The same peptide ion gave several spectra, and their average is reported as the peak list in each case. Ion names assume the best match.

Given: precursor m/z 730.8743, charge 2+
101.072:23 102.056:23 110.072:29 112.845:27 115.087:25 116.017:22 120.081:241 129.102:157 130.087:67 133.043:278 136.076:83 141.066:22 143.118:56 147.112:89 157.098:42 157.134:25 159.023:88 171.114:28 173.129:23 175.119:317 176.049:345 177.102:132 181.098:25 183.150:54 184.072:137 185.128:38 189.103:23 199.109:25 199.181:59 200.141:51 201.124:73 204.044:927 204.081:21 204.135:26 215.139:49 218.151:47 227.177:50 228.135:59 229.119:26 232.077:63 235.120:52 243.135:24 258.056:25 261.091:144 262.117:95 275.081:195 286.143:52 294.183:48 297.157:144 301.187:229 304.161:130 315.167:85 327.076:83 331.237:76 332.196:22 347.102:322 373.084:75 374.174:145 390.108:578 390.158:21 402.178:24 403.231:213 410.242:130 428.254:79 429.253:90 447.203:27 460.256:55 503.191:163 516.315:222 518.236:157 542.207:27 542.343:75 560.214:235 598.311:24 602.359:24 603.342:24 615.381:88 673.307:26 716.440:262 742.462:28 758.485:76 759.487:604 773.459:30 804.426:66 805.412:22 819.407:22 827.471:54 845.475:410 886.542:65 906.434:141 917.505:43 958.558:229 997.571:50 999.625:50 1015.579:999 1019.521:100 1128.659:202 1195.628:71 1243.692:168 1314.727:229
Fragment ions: 175.119 y1 +R | 304.161 y2 +E | 403.231 y3 +V | 516.315 y4 +I | 615.381 y5 +V | 845.475 y7 +ET | 958.558 y8 +L | 1015.579 y9 +G | 1128.659 y10 +L | 1243.692 y11 +D | 1314.727 y12 +A | 503.191 b5 | 827.471 y7-H2O | 997.571 y9-H2O | 286.143 internal DLG | 102.056 E immonium
Best hit: [+43.0058]-CADLGLETVIVER
Match probability: 0.99
Molecular formula: C61H105N17O22S
Monoisotopic mass: 1459.7341 Da
Intensity explained: 29%
From protein: Dihydrolipoyl dehydrogenase (lpdA, P0A9P0)
Order not fixed by the main ion series: E7-T8

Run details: Organism(s): Escherichia coli. Fragmentation was carried out by HCD.